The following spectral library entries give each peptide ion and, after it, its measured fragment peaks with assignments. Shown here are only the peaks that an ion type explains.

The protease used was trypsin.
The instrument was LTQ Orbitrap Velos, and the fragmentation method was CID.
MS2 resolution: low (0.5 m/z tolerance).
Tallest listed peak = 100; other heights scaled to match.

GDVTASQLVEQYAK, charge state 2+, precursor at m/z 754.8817
381.23 13 y3+
426.19 7 b5-H2O+
509.35 20 y4+
619.41 9 y11++
638.39 40 y5+
639.41 7 y5+ iso1
659.36 6 b7+
669.13 6 y12++
719.39 10 y6-H2O+
737.48 100 y6+
738.49 15 y6+ iso1
772.59 14 b8+
850.58 23 y7+
851.58 7 y7+ iso1
853.52 13 b9-H2O+
871.59 30 b9+
978.59 12 y8+
982.61 6 b10-H2O+
1065.63 41 y9+
1066.62 19 y9+ iso1
1128.71 15 b11+
1136.80 11 y10+
1237.72 9 y11+
1273.69 6 b12-H2O+
1291.66 16 b12+
1292.73 7 b12+ iso1
1362.73 14 b13+
1363.83 12 b13+ iso1
Probability correct: 99%

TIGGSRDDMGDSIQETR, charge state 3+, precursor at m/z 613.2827
187.07 3 a2+
215.18 2 b2+
405.22 2 y3+
533.24 7 y4+
534.37 2 y4+ iso1
733.47 6 y6+
781.97 2 b15++
784.00 3 y14++
812.60 100 y15++
Probability correct: 99%

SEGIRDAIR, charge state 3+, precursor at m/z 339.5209
189.12 7 a2+
217.07 10 b2+
372.25 2 y6++
400.92 100 y7++
465.47 6 y8++
Probability correct: 99%

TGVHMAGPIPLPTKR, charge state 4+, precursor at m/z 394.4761
159.06 3 b2+
251.19 11 y4++
307.97 17 y5++ or y8+++
356.41 47 y6++
376.30 18 b8++
412.92 5 y7++
432.89 39 b9++
440.06 14 y12+++
461.50 15 y8++
473.15 66 y13+++
481.14 14 b10++ or y9-H2O++
490.03 37 y9++
492.20 100 y14+++
501.39 42 y4+
502.39 9 y4+ iso1
525.57 20 y10++
654.36 6 b7+
711.57 8 y6+
712.55 3 y6+ iso1
Probability correct: 99%